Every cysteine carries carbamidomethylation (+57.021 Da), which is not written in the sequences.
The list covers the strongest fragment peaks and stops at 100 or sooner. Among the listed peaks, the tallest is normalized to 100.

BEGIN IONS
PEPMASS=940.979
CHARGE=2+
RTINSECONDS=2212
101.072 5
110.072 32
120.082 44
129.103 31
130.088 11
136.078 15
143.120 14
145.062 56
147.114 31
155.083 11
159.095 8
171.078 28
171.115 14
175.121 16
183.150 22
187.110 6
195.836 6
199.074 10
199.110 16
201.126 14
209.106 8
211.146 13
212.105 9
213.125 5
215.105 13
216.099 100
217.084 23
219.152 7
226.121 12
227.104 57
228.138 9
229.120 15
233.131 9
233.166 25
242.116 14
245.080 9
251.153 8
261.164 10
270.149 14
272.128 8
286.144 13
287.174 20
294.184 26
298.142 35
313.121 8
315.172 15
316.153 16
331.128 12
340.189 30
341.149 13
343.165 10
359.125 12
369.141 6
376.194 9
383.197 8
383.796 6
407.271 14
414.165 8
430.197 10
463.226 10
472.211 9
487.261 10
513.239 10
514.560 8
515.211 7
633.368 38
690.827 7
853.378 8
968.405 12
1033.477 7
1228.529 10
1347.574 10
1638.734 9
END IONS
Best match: SGAVDTVFIDENPELFK (prob. 99%)
Calculated monoisotopic mass: 1879.9204 Da | Cleavages seen: 8 of 16 | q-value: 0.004 | Protein match: Pyruvate carboxylase (CSKR_100146, A0A8T1LZE6) | Taxon: Clonorchis sinensis | Cleavage: one end was not made by the enzyme
Assignments: 147.114: y1; 294.184: y2; 407.271: y3; 633.368: y5; 145.062: b2; 216.099: b3; 315.172: b4; 430.197: b5; 129.103: y1-H2O; 130.088: y1-NH3; 513.239: b6-H2O; 287.174: a4; 228.138: int. GAV; 286.144: int. AVD; 298.142: int. VDT-H2O; 316.153: int. VDT; 340.189: int. PEL; 341.149: int. ENP; 343.165: int. GAVD; 359.125: int. DEN; 463.226: int. DTVF; 472.211: int. IDEN; 487.261: int. PELF; 120.082: imm F

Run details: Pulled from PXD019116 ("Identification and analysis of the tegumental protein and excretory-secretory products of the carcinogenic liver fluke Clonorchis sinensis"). Organisms in this study: Rattus norvegicus and Clonorchis sinensis. The sample: time: adult stage. Proteins were digested with trypsin. Run on LTQ Orbitrap Elite.